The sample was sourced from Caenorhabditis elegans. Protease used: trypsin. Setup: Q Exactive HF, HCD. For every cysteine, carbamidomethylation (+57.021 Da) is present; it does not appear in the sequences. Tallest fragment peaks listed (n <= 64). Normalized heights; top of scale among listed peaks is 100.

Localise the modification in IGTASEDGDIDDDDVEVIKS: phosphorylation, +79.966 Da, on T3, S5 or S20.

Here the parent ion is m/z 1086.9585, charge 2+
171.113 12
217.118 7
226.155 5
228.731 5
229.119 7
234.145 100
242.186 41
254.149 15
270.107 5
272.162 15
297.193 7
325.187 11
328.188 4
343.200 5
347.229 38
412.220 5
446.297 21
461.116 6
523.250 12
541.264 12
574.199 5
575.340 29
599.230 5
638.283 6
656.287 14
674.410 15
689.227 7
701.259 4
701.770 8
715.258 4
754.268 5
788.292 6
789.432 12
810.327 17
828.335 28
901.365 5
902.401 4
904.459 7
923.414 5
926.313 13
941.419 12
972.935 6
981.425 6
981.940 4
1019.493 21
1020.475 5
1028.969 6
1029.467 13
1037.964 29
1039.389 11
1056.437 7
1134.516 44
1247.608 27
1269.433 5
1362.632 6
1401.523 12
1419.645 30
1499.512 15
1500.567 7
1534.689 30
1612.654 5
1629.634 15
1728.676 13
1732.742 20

b3 at 272.162 and b4 at 343.200: consistent with S5, not with T3. Evidence: y2 at 234.145, y3 at 347.229 and y10 at 1134.516. Fits S5. Does not fit S20. The peptide is IGTAS[+79.9663]EDGDIDDDDVEVIKS, with the modification on S5.

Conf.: very strong
Interpreted peaks:
234.145  y2
347.229  y3
446.297  y4
575.340  y5
674.410  y6
789.432  y7
904.459  y8
1019.493  y9
1134.516  y10
1247.608  y11
1362.632  y12
1419.645  y13
1534.689  y14
171.113  b2
272.162  b3
343.200  b4
754.268  b7
926.313  b9
1039.389  b10
1269.433  b12
1499.512  b14
217.118  y2-NH3
1732.742  y16-H3PO4
902.401  y17-H3PO4^2+
981.425  y19-H3PO4^2+
254.149  b3-H2O
325.187  b4-H2O
412.220  b5-H3PO4
541.264  b6-H3PO4
656.287  b7-H3PO4
828.335  b9-H3PO4
941.419  b10-H3PO4
1056.437  b11-H3PO4
1401.523  b14-H3PO4
1629.634  b16-H3PO4
1728.676  b17-H3PO4
1037.964  precursor-H3PO4^2+
229.119  int. DI
242.186  int. IK
328.188  int. VEV
461.116  int. DDDD